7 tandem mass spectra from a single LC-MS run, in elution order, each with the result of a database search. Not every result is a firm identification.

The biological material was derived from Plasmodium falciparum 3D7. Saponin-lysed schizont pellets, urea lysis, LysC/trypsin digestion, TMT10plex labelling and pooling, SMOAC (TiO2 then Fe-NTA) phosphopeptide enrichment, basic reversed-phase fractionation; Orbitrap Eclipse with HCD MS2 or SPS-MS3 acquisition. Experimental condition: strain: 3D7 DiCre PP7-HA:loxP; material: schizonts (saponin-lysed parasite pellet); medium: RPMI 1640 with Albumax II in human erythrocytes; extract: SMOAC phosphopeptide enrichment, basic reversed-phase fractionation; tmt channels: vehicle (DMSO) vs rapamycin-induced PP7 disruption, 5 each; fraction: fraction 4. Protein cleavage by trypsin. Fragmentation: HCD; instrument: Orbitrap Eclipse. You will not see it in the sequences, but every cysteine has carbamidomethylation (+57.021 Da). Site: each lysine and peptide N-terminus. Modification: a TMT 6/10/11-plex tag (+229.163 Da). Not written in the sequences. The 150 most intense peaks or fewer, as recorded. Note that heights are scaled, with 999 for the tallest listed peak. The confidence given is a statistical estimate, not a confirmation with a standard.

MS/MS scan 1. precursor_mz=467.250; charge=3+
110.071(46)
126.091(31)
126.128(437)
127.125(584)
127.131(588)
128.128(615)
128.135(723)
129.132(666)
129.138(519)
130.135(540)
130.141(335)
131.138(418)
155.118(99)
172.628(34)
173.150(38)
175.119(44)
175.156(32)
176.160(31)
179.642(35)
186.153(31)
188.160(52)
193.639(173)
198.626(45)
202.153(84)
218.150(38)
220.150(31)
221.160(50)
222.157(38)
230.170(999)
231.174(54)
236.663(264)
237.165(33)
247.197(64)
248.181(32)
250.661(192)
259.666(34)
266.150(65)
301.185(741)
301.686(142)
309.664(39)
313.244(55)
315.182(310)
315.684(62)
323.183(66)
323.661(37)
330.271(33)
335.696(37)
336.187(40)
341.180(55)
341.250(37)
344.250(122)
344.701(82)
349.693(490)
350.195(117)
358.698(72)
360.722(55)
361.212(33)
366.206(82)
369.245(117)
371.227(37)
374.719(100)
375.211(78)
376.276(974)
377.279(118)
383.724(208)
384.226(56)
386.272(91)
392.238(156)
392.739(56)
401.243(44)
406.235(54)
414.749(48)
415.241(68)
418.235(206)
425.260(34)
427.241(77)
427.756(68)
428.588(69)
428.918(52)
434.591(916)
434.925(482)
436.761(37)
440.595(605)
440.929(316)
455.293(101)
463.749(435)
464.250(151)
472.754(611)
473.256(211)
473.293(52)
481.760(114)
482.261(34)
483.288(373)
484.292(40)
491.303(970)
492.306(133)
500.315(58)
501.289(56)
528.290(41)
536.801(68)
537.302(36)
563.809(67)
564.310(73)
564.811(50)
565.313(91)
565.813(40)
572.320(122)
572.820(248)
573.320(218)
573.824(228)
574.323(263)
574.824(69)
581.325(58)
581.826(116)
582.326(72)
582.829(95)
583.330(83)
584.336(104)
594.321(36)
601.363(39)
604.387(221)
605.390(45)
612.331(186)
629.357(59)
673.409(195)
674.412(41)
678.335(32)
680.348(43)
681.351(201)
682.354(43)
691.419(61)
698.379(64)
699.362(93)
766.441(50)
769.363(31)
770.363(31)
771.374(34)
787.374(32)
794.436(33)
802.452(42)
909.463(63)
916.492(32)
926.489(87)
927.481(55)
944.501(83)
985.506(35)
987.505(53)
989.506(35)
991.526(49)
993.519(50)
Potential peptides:
1. RNES(+79.97)LDK 99%
Calculated mass: 1398.7274 Da
From protein: Splicing factor U2AF large subunit, putative (PF3D7_1468800, Q8IKE9)
Organism: Plasmodium falciparum
What each peak is:
tag reporter: 126.128
tag reporter: 127.125
tag reporter: 127.131
tag reporter: 128.128
tag reporter: 128.135
tag reporter: 129.132
tag reporter: 129.138
tag reporter: 130.135
tag reporter: 130.141
tag reporter: 131.138
b1²⁺: 193.639
whole tag: 230.170
whole tag isotope: 231.174
b2²⁺: 250.661
b3²⁺: 315.182
b3²⁺ isotope: 315.684
b4-H3PO4²⁺: 349.693
b4-H3PO4²⁺ isotope: 350.195
y1: 376.276
y1 isotope: 377.279
b1: 386.272
b5-H3PO4²⁺: 406.235
prec-H3PO4³⁺: 434.591
prec-H3PO4³⁺ isotope: 434.925
b6-H3PO4²⁺: 463.749
b6-H3PO4²⁺ isotope: 464.250
y2-H2O: 473.293
b2-NH3: 483.288
b2-NH3 isotope: 484.292
y2: 491.303
y2 isotope: 492.306
b2: 500.315
a3: 601.363
y3: 604.387
y3 isotope: 605.390
b3-NH3: 612.331
b3: 629.357
y4-H3PO4: 673.409
y4-H3PO4 isotope: 674.412
b4-H3PO4: 698.379
y5-H3PO4: 802.452
y6-H3PO4: 916.492
b6-H3PO4: 926.489

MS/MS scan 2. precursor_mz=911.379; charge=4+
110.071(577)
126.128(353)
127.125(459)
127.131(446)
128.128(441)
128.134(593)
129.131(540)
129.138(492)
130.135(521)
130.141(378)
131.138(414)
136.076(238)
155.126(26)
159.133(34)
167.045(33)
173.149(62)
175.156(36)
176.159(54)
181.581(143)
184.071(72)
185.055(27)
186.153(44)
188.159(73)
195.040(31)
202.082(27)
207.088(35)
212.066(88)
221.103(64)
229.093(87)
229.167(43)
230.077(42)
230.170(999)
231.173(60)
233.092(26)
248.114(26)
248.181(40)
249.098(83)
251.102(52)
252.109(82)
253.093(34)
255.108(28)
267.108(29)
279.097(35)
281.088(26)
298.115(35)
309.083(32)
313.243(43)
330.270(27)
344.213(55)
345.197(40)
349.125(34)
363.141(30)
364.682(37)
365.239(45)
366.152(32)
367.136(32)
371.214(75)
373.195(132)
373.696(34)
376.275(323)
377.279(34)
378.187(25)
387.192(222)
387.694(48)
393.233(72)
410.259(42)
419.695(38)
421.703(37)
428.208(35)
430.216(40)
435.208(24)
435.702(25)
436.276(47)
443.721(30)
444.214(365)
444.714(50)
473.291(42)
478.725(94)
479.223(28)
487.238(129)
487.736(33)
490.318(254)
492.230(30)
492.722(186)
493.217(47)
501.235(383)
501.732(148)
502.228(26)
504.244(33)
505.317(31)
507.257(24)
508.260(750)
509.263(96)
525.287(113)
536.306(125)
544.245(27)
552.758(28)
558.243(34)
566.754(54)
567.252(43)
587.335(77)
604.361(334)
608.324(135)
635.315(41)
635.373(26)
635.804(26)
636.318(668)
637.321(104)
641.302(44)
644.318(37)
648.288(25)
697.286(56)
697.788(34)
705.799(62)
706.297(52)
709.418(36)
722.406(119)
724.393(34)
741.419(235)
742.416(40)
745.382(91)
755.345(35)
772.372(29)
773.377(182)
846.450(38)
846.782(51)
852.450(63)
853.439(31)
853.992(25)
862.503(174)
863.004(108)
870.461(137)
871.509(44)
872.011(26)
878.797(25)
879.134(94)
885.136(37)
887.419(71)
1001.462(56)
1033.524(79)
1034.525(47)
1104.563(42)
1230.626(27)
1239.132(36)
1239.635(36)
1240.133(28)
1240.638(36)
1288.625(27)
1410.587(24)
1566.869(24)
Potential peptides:
1. YDQHNNMYDYNNNNNNS(+79.97)NAYEHNNK 70%
2. YDQHNNMYDY(+79.97)NNNNNNSNAYEHNNK 25%
From protein: Pre-mRNA-splicing regulator, putative (PF3D7_1230800, Q8I5B2)
Organism: Plasmodium falciparum
What each peak is (top candidate):
Imm-H: 110.071
tag reporter: 126.128
tag reporter: 127.125
tag reporter: 127.131
tag reporter: 128.128
tag reporter: 128.134
tag reporter: 129.131
tag reporter: 129.138
tag reporter: 130.135
tag reporter: 130.141
tag reporter: 131.138
Imm-Y: 136.076
internal NN: 229.093
whole tag: 230.170
whole tag isotope: 231.173
internal EH-H2O: 249.098
internal YD-CO: 251.102
internal HN: 252.109
internal EH: 267.108
internal YD: 279.097
a1: 365.239
internal HNN: 366.152
y4²⁺: 371.214
y1: 376.275
y1 isotope: 377.279
b4-H2O²⁺: 378.187
b4²⁺: 387.192
b4²⁺ isotope: 387.694
b1: 393.233
b5-H2O²⁺: 435.208
b5-NH3²⁺: 435.702
b5²⁺: 444.214
b5²⁺ isotope: 444.714
y2-NH3: 473.291
y2: 490.318
b6-H2O²⁺: 492.230
b6-NH3²⁺: 492.722
b6²⁺: 501.235
b2: 508.260
b2 isotope: 509.263
b7-NH3²⁺: 558.243
b7²⁺: 566.754
b7²⁺ isotope: 567.252
y3-NH3: 587.335
y3: 604.361
a3: 608.324
b3: 636.318
b3 isotope: 637.321
y9-H3PO4²⁺: 644.318
b8²⁺: 648.288
b9-NH3²⁺: 697.286
b9-NH3²⁺ isotope: 697.788
b9²⁺: 705.799
b9²⁺ isotope: 706.297
y4-NH3: 724.393
y4: 741.419
y4 isotope: 742.416
a4: 745.382
b4: 773.377
y5-H2O: 852.450
y5-NH3: 853.439
y5: 870.461
b5: 887.419
b6: 1001.462
y6: 1033.524
y6 isotope: 1034.525
y7: 1104.563
b9: 1410.587

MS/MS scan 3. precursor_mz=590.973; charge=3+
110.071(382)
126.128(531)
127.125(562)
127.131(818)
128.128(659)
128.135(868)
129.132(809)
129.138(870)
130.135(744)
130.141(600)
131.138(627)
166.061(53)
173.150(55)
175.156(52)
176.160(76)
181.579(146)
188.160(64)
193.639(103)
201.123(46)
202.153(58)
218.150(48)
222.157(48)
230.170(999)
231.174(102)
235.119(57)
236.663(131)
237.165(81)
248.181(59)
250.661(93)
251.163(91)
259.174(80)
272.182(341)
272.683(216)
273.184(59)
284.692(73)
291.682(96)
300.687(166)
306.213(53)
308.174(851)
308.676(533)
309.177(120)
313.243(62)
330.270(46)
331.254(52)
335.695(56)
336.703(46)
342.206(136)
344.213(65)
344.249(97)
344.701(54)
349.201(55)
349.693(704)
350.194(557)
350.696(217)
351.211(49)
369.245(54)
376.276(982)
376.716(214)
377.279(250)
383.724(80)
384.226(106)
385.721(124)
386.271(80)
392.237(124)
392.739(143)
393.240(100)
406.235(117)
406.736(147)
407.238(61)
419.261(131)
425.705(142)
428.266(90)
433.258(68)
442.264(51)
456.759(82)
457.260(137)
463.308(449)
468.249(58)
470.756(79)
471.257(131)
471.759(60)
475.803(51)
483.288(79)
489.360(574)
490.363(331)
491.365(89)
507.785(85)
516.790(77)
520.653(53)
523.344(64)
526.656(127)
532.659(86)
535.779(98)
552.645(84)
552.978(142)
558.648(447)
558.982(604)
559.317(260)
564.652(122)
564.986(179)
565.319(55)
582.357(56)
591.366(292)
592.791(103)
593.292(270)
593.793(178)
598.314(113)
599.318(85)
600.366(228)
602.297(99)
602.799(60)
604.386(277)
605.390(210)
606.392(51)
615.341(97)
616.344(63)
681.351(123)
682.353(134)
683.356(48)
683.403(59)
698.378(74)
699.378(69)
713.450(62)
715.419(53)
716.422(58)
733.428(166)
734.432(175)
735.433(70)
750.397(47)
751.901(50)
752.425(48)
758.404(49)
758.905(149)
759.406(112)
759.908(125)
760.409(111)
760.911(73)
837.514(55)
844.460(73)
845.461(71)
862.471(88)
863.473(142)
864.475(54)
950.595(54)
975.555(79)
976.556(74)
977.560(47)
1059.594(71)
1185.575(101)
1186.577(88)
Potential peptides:
1. RNDT(+79.97)LEEDLK 99%
Calculated mass: 1769.8966 Da
From protein: Uncharacterized protein (PF3D7_1445700, Q8IL16)
Organism: Plasmodium falciparum
What each peak is:
tag reporter: 126.128
tag reporter: 127.125
tag reporter: 127.131
tag reporter: 128.128
tag reporter: 128.135
tag reporter: 129.132
tag reporter: 129.138
tag reporter: 130.135
tag reporter: 130.141
tag reporter: 131.138
b1²⁺: 193.639
whole tag: 230.170
whole tag isotope: 231.174
b2²⁺: 250.661
b3²⁺: 308.174
b3²⁺ isotope: 308.676
b3²⁺ 2nd isotope: 309.177
b4-H3PO4²⁺: 349.693
b4-H3PO4²⁺ isotope: 350.194
b4-H3PO4²⁺ 2nd isotope: 350.696
y1: 376.276
y1 isotope: 377.279
b1: 386.271
b5-H3PO4²⁺: 406.235
b6-H3PO4²⁺: 470.756
b2-NH3: 483.288
y2: 489.360
y2 isotope: 490.363
y2 2nd isotope: 491.365
b8-H3PO4²⁺: 592.791
b3-NH3: 598.314
b3-NH3 isotope: 599.318
y3: 604.386
y3 isotope: 605.390
y3 2nd isotope: 606.392
b3: 615.341
b3 isotope: 616.344
b4-H3PO4: 698.378
b4-H3PO4 isotope: 699.378
y4-H2O: 715.419
y4: 733.428
y5-H2O: 844.460
y5-H2O isotope: 845.461
y5: 862.471
y6: 975.555
y6 isotope: 976.556
y6 2nd isotope: 977.560

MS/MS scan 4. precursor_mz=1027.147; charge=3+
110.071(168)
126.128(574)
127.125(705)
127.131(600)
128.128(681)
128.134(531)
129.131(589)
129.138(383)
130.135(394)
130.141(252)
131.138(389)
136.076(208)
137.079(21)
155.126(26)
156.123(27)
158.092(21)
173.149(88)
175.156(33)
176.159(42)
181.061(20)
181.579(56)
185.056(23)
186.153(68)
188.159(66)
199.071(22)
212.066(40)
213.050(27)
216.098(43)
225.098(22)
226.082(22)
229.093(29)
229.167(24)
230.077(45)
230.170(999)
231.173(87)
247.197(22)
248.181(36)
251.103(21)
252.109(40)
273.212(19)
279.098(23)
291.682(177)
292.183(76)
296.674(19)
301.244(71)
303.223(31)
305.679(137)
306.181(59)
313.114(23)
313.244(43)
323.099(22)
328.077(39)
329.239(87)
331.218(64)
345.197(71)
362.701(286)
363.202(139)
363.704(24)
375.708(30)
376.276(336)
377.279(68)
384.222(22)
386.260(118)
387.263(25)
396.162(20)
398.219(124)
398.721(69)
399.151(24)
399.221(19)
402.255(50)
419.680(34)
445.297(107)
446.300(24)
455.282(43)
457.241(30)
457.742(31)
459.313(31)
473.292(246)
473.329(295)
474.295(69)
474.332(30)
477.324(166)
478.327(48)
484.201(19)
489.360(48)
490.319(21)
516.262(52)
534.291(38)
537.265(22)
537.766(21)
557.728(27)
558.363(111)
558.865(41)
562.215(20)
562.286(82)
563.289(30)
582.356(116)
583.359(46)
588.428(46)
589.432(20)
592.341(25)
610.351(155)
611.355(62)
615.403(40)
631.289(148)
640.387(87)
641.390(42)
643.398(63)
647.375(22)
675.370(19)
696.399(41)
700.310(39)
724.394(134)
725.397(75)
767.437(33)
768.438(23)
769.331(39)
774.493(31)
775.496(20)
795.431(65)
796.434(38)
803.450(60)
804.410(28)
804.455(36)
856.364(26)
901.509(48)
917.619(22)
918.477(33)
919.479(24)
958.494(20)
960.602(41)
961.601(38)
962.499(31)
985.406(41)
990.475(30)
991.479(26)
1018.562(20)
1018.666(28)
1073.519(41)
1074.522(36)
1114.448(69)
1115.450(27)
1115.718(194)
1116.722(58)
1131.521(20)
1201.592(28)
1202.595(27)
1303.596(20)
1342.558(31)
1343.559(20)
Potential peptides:
1. TACIEADT(+79.97)S(+79.97)DNHKEDADVIK 90%
Calculated mass: 3078.4227 Da
From protein: CRAL/TRIO domain-containing protein, putative (PF3D7_0626400, C6KTA0)
Organism: Plasmodium falciparum
What each peak is:
Imm-H: 110.071
tag reporter: 126.128
tag reporter: 127.125
tag reporter: 127.131
tag reporter: 128.128
tag reporter: 128.134
tag reporter: 129.131
tag reporter: 129.138
tag reporter: 130.135
tag reporter: 130.141
tag reporter: 131.138
whole tag: 230.170
whole tag isotope: 231.173
a1: 303.223
b1: 331.218
y1: 376.276
y1 isotope: 377.279
b2: 402.255
y2: 489.360
a3: 534.291
b3: 562.286
b3 isotope: 563.289
y3: 588.428
y3 isotope: 589.432
a4: 647.375
b4: 675.370
y5: 774.493
y5 isotope: 775.496
b5: 804.410
b7: 990.475
b7 isotope: 991.479
y7: 1018.562
b8-H3PO4: 1073.519
b8-H3PO4 isotope: 1074.522
b19-H3PO4²⁺: 1303.596

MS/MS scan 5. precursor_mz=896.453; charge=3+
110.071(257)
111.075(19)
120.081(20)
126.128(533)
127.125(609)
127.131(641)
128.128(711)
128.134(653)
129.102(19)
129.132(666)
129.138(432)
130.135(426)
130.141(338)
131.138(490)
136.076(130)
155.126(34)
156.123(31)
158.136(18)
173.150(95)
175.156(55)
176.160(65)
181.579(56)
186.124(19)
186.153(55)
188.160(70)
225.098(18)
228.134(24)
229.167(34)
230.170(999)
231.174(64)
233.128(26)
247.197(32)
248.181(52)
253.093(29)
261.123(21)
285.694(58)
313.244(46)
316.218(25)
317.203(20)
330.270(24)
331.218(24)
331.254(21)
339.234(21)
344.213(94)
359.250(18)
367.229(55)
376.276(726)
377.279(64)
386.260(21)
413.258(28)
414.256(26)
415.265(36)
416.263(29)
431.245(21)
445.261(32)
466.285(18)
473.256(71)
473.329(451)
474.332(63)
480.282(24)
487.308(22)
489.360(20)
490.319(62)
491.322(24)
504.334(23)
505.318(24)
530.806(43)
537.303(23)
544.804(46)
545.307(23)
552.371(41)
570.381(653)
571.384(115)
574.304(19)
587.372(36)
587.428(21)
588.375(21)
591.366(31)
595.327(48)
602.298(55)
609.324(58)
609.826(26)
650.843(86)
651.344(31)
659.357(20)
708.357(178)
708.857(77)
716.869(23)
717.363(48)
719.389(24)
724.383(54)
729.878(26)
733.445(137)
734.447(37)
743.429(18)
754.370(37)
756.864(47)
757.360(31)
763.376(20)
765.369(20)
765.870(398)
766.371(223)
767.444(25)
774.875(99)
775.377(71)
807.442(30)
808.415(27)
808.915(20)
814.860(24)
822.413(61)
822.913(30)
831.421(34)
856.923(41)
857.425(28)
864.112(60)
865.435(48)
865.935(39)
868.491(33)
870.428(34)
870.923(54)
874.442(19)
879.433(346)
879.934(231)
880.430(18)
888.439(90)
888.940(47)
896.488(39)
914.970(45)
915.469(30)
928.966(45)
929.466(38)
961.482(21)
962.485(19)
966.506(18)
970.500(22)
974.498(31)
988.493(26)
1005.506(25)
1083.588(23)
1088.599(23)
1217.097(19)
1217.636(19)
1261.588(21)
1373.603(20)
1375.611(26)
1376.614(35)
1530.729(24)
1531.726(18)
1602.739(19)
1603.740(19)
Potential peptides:
1. NEEKEET(+79.97)DDLNVYPPK 99%
Calculated mass: 2686.3347 Da
From protein: Phospholipid-transporting ATPase (PF3D7_1219600, Q8I5L4)
Organism: Plasmodium falciparum
What each peak is:
tag reporter: 126.128
tag reporter: 127.125
tag reporter: 127.131
tag reporter: 128.128
tag reporter: 128.134
tag reporter: 129.132
tag reporter: 129.138
tag reporter: 130.135
tag reporter: 130.141
tag reporter: 131.138
Imm-Y: 136.076
internal LN: 228.134
whole tag: 230.170
whole tag isotope: 231.174
internal YP-CO: 233.128
internal YP: 261.123
y3²⁺: 285.694
a1: 316.218
b1: 344.213
y1-NH3: 359.250
y4²⁺: 367.229
y1: 376.276
y1 isotope: 377.279
a2: 445.261
b2: 473.256
y2: 473.329
y2 isotope: 474.332
b4²⁺: 480.282
internal EK: 487.308
b5²⁺: 544.804
b5²⁺ isotope: 545.307
y3-H2O: 552.371
y3: 570.381
y3 isotope: 571.384
a3: 574.304
b3: 602.298
b6²⁺: 609.324
b6²⁺ isotope: 609.826
b7-H3PO4²⁺: 650.843
b7-H3PO4²⁺ isotope: 651.344
b8-H3PO4²⁺: 708.357
b8-H3PO4²⁺ isotope: 708.857
y4: 733.445
y4 isotope: 734.447
b9-H3PO4²⁺: 765.870
b9-H3PO4²⁺ isotope: 766.371
b9²⁺: 814.860
b10-H3PO4²⁺: 822.413
b10-H3PO4²⁺ isotope: 822.913
b11-H3PO4²⁺: 879.433
b11-H3PO4²⁺ isotope: 879.934
b11-H3PO4²⁺ 2nd isotope: 880.430
b12-H3PO4²⁺: 928.966
b12-H3PO4²⁺ isotope: 929.466
b5: 1088.599
b6: 1217.636
b9-H3PO4: 1530.729
b9-H3PO4 isotope: 1531.726

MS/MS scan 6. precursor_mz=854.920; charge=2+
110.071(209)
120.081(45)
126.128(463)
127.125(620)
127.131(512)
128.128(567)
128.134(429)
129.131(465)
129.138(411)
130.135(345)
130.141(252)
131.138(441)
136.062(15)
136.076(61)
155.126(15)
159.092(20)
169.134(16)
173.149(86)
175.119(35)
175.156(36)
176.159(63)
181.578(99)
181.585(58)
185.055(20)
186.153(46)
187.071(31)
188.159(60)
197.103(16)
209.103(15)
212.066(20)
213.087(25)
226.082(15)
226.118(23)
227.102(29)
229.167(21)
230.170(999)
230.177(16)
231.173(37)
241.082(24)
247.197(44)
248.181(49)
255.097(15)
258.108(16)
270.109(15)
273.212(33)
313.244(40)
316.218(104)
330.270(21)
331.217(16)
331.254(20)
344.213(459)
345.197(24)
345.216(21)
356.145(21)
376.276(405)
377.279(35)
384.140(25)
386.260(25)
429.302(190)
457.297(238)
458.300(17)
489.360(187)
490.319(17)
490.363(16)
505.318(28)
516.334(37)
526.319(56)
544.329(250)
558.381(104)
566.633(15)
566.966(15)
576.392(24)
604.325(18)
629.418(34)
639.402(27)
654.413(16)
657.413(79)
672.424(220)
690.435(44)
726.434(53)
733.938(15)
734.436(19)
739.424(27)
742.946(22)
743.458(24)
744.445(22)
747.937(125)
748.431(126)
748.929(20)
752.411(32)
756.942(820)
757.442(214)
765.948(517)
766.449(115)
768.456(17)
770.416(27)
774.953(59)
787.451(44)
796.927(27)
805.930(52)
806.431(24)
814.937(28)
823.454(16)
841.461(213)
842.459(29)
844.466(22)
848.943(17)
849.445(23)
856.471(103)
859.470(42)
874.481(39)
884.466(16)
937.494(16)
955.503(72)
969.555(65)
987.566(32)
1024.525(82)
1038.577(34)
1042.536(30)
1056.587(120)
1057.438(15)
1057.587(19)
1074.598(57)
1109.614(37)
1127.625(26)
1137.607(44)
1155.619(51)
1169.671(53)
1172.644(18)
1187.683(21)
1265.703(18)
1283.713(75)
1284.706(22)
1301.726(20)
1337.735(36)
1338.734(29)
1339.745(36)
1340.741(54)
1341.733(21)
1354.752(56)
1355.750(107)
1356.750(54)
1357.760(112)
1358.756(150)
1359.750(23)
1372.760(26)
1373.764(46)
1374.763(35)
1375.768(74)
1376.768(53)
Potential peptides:
1. NLSLS(+79.97)DNS(+79.97)LK 80%
2. NLS(+79.97)LSDNS(+79.97)LK 20%
From protein: Heterochromatin protein 1 (PF3D7_1220900, Q8I5K4)
Organism: Plasmodium falciparum
What each peak is (top candidate):
tag reporter: 126.128
tag reporter: 127.125
tag reporter: 127.131
tag reporter: 128.128
tag reporter: 128.134
tag reporter: 129.131
tag reporter: 129.138
tag reporter: 130.135
tag reporter: 130.141
tag reporter: 131.138
whole tag: 230.170
whole tag isotope: 231.173
a1: 316.218
b1: 344.213
b1 isotope: 345.216
y1: 376.276
y1 isotope: 377.279
a2: 429.302
b2: 457.297
b2 isotope: 458.300
y2: 489.360
y2 isotope: 490.363
a3: 516.334
b3-H2O: 526.319
b3: 544.329
y3-H3PO4: 558.381
a4: 629.418
b4-H2O: 639.402
b4: 657.413
y4-H3PO4: 672.424
b5-H3PO4: 726.434
y5-H3PO4: 787.451
prec-H3PO4²⁺: 805.930
prec-H3PO4²⁺ isotope: 806.431
b6-H3PO4: 841.461
b6-H3PO4 isotope: 842.459
b7-H3PO4: 955.503

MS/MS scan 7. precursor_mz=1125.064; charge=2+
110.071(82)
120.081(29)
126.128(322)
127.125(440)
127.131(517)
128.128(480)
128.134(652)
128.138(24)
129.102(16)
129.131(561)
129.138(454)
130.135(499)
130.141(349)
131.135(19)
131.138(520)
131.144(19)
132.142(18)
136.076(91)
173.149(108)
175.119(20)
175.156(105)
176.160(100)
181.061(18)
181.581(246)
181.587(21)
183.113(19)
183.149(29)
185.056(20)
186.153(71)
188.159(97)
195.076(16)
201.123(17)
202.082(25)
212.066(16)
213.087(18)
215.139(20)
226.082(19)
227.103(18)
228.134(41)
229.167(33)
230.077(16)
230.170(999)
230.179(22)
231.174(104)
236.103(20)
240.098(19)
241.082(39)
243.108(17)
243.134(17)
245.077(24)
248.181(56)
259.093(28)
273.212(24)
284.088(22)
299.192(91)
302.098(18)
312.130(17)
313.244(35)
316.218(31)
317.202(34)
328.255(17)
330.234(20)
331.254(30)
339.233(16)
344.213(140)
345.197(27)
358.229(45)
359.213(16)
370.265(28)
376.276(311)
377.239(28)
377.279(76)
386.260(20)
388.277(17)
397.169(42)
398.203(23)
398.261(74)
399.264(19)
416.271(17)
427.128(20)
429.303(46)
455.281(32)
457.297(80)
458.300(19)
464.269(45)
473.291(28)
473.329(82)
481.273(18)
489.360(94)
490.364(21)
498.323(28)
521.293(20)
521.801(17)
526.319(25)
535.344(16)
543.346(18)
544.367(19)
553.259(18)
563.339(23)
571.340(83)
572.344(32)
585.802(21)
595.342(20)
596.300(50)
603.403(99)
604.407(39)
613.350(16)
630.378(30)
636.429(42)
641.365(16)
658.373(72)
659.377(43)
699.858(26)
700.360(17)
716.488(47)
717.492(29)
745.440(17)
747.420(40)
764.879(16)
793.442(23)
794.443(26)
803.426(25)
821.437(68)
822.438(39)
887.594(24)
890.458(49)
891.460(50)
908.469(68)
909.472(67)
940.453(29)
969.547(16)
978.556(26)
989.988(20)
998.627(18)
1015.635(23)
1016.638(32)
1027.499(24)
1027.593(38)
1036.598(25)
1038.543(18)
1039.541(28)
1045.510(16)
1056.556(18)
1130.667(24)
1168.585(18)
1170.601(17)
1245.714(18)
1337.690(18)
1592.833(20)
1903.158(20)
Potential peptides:
1. S(+79.97)VGAS(+79.97)TLNDEGIINLK 60%
2. S(+79.97)VGAST(+79.97)LNDEGIINLK 35%
From protein: Uncharacterized protein (PF3D7_1464500, Q8IKJ2)
Organism: Plasmodium falciparum
What each peak is (top candidate):
tag reporter: 126.128
tag reporter: 127.125
tag reporter: 127.131
tag reporter: 128.128
tag reporter: 128.134
tag reporter: 128.138
tag reporter: 129.131
tag reporter: 129.138
tag reporter: 130.135
tag reporter: 130.141
tag reporter: 131.135
tag reporter: 131.138
tag reporter: 131.144
tag reporter isotope: 132.142
whole tag: 230.170
whole tag isotope: 231.174
y1: 376.276
y1 isotope: 377.279
b1: 397.169
b2-H3PO4: 398.261
b2-H3PO4 isotope: 399.264
b3-H3PO4: 455.281
y2: 489.360
y2 isotope: 490.364
b4-H3PO4: 526.319
b3: 553.259
y3: 603.403
y3 isotope: 604.407
y4: 716.488
y4 isotope: 717.492
y7: 1015.635
y8: 1130.667